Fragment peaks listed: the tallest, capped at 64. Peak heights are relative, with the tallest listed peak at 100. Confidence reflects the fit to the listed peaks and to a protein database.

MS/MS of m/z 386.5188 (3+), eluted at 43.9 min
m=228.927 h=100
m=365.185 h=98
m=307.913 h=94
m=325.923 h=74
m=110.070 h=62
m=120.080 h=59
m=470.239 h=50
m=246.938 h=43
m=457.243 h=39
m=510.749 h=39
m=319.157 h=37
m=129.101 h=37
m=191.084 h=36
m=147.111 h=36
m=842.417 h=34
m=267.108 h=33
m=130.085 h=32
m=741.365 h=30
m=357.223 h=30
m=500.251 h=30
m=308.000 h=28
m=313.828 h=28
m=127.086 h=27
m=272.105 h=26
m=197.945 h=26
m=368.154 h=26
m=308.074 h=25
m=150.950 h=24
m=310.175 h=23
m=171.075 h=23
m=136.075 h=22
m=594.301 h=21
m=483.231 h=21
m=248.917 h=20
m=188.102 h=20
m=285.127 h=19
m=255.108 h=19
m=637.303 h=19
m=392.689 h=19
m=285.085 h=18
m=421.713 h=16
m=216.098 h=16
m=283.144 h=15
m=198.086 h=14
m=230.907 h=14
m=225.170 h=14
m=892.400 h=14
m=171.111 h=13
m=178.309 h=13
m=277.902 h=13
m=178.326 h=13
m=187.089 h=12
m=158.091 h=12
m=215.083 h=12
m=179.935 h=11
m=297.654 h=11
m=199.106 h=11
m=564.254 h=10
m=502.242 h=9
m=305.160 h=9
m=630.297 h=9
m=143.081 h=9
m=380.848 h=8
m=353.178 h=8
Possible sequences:
#1 M(+15.99)APTFHFYK, 99%
PTMs: oxidation on M1
Calculated monoisotopic mass: 1156.5376 Da
Error: -2.6 ppm
Matched intensity: 42%
Bond coverage: 7 of 8
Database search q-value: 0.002
Measured neutral mass: 1156.535 Da
Order not fixed by the main ion series: M1-A2
Ion assignments: 110.070 (immonium H) | 120.080 (immonium F) | 129.101 (y1-H2O+) | 130.085 (y1-NH3+) | 136.075 (immonium Y) | 147.111 (y1+) | 191.084 (a2+) | 297.654 (y4++) | 310.175 (y2+) | 313.828 (y7+++) | 353.178 (b4-CH4SO+) | 365.185 (precursor-CH4SO+++) | 421.713 (y6++) | 457.243 (y3+) | 470.239 (y7++) | 483.231 (PTFH internal) | 500.251 (b5-CH4SO+) | 594.301 (y4+) | 630.297 (PTFHF internal) | 637.303 (b6-CH4SO+) | 741.365 (y5+) | 842.417 (y6+)

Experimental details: The study's record names Yarrowia lipolytica and Rhodotorula toruloides. Protease for the digest: trypsin. Fragmentation = HCD.